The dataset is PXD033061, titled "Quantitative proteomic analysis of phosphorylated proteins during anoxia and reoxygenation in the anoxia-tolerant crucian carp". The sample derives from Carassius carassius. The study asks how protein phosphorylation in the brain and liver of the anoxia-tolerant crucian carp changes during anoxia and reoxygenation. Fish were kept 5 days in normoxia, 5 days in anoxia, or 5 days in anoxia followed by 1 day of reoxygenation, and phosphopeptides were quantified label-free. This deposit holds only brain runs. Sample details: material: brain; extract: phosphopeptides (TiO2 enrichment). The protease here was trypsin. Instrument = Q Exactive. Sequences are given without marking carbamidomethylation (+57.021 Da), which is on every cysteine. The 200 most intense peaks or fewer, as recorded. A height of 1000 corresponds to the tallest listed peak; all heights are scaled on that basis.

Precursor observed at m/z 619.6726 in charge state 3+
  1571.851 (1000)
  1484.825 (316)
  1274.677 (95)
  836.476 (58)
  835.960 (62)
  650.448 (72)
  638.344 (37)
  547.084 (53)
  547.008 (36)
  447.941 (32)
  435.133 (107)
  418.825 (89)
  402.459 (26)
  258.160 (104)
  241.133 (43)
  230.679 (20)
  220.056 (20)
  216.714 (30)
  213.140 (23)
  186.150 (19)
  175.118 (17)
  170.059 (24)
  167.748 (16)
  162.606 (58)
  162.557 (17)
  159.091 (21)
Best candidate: WVSPITEELFNLRPR - highly likely, 90%
PTMs: none | Error: +0.8 ppm | Cleavages seen: 5 of 14 | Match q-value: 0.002
Assignments:
175.118  y1
1274.677  y10
1484.825  y12
1571.851  y13
835.960  y14^2+
258.160  a2
159.091  imm. W